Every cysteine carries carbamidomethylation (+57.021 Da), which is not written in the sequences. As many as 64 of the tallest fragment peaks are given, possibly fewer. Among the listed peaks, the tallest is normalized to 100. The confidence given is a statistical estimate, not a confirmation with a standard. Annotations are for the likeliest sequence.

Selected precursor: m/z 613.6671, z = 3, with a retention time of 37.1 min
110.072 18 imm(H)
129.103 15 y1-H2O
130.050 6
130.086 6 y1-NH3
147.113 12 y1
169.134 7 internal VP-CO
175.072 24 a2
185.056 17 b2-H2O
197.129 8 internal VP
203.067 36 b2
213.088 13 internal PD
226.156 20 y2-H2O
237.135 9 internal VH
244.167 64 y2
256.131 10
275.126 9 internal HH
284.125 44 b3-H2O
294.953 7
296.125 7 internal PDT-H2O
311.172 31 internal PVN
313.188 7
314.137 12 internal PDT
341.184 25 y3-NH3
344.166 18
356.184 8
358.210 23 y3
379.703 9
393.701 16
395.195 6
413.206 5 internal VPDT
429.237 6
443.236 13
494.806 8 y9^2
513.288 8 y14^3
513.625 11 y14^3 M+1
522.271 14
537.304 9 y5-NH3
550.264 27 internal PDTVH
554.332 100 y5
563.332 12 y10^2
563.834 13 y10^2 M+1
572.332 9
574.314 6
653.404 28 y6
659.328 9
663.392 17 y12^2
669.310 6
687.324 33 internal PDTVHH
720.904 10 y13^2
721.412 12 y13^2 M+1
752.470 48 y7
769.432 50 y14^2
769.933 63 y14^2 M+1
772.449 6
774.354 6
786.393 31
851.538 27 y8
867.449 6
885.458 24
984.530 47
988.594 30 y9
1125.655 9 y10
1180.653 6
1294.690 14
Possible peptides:
1. DSVPDTVHHVVVPVNPK, probability 99%
Molecular formula: C82H131N23O25
Precursor mass error: +5.9 ppm
Intensity explained: 76%
Backbone bonds with an ion: 13 of 16
Protein match: ATP-dependent RNA helicase DDX1 (DDX1, Q92499)
Protein positions: 435-451
Species: Homo sapiens
Order not fixed by the main ion series: D1-S2, T6-V7, P13-V14

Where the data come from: The specimen is from Homo sapiens. Ion dissociation was performed by HCD.